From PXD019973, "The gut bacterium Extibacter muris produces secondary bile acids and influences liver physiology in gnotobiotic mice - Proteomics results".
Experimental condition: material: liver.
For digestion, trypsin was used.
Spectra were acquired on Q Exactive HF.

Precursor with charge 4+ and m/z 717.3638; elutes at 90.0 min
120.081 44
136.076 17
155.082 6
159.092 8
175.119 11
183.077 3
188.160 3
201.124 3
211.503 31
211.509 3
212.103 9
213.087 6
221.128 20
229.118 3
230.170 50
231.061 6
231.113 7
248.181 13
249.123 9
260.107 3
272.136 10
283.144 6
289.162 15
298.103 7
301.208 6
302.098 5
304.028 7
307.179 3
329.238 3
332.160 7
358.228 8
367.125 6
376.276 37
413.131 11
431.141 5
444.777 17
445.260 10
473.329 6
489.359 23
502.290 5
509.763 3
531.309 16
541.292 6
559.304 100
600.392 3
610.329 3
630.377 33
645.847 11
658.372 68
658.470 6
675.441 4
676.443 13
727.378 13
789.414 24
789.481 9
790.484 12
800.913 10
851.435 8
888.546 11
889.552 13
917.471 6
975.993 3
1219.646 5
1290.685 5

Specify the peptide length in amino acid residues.
Residues: 21.

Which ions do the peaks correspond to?
m/z 120.081: Imm-F
m/z 136.076: Imm-Y
m/z 175.119: y1
m/z 221.128: internal TF-CO
m/z 230.170: cleaved tag
m/z 231.113: internal TF-H2O
m/z 249.123: internal TF
m/z 260.107: internal MQ
m/z 272.136: y2-NH3
m/z 289.162: y2
m/z 301.208: b1
m/z 358.228: b2
m/z 444.777: y5++
m/z 445.260: b3
m/z 502.290: y6++
m/z 531.309: a4
m/z 541.292: b4-H2O
m/z 559.304: b4
m/z 600.392: internal K[+229.1629]LE
m/z 610.329: y8++
m/z 630.377: a5
m/z 645.847: y9++
m/z 658.372: b5
m/z 727.378: y10++
m/z 789.414: b6
m/z 800.913: y11++
m/z 851.435: y12++
m/z 888.546: y5
m/z 917.471: b7
m/z 1219.646: y8
m/z 1290.685: y9

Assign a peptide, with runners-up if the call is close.
[+229.1629]-AGSNVMQTFTFYASEDK[+229.1629]LENR [99%]

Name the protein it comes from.
Betaine--homocysteine S-methyltransferase 1 (Bhmt, O35490), residues 66 to 86; number of other genes with the same peptide: 1.